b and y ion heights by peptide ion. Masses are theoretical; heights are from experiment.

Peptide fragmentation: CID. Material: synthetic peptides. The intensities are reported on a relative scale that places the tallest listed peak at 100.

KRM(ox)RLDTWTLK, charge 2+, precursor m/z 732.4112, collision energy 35
260.197, int 1 <y2>
285.203, int 1 <b2>
351.216, int 1 <b5²⁺>
361.245, int 2 <y3>
382.203, int 1 <y6²⁺>
408.729, int 5 <b6²⁺>
432.239, int 1 <b3>
459.253, int 1 <b7²⁺>
547.324, int 3 <y4>
552.293, int 2 <b8²⁺>
588.340, int 1 <b4>
590.313, int 1 <y9²⁺>
602.816, int 2 <b9²⁺>
648.372, int 37 <y5>
659.358, int 12 <b10²⁺>
668.364, int 100 <y10²⁺>
763.398, int 1 <y6>
816.451, int 19 <b6>
876.483, int 2 <y7>
917.499, int 1 <b7>
1032.584, int 2 <y8>
1103.578, int 1 <b8>
1179.619, int 2 <y9>
1204.625, int 1 <b9>
1317.710, int 4 <b10>
1335.720, int 4 <y10>

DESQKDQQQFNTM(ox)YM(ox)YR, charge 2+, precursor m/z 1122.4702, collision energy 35
332.109, int 2 <b3>
338.182, int 6 <y2>
460.167, int 10 <b4>
485.218, int 13 <y3>
588.262, int 14 <b5>
643.271, int 1 <y9²⁺>
648.281, int 32 <y4>
703.289, int 80 <b6>
707.300, int 1 <y10²⁺>
725.316, int 2 <b12²⁺>
771.329, int 2 <y11²⁺>
795.316, int 20 <y5>
798.833, int 1 <b13²⁺>
831.348, int 24 <b7>
880.365, int 3 <b14²⁺>
896.364, int 32 <y6>
953.883, int 1 <b15²⁺>
956.919, int 9 <y14²⁺>
959.406, int 38 <b8>
1000.435, int 100 <y15²⁺>
1010.407, int 57 <y7>
1035.414, int 4 <b16²⁺>
1087.465, int 34 <b9>
1157.475, int 58 <y8>
1234.533, int 25 <b10>
1285.534, int 54 <y9>
1348.576, int 20 <b11>
1413.593, int 32 <y10>
1449.624, int 9 <b12>
1541.651, int 41 <y11>
1596.659, int 7 <b13>
1656.678, int 44 <y12>
1759.723, int 4 <b14>
1784.773, int 2 <y13>

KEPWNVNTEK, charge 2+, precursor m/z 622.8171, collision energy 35
258.145, int 4 <b2>
276.155, int 1 <y2>
328.164, int 1 <b5²⁺>
355.198, int 1 <b3>
377.203, int 2 <y3>
445.722, int 1 <y7²⁺>
485.243, int 2 <b8²⁺>
491.246, int 8 <y4>
494.248, int 28 <y8²⁺>
541.277, int 6 <b4>
549.764, int 2 <b9²⁺>
558.770, int 4 <y9²⁺>
590.314, int 4 <y5>
655.320, int 1 <b5>
704.357, int 6 <y6>
754.388, int 2 <b6>
868.431, int 1 <b7>
890.437, int 5 <y7>
969.479, int 3 <b8>
987.489, int 100 <y8>
1098.521, int 9 <b9>
1116.532, int 18 <y9>

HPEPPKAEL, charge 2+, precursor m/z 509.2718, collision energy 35
231.111, int 1 <b4²⁺>
235.119, int 27 <b2>
261.145, int 1 <y2>
279.168, int 1 <y5²⁺>
279.637, int 1 <b5²⁺>
327.695, int 6 <y6²⁺>
332.182, int 2 <y3>
343.685, int 1 <b6²⁺>
364.162, int 7 <b3>
379.203, int 3 <b7²⁺>
392.216, int 1 <y7²⁺>
440.742, int 100 <y8²⁺>
443.725, int 23 <b8²⁺>
460.277, int 1 <y4>
461.214, int 2 <b4>
557.329, int 5 <y5>
558.267, int 2 <b5>
654.382, int 64 <y6>
686.362, int 4 <b6>
757.399, int 2 <b7>
783.425, int 7 <y7>
880.477, int 15 <y8>
886.442, int 1 <b8>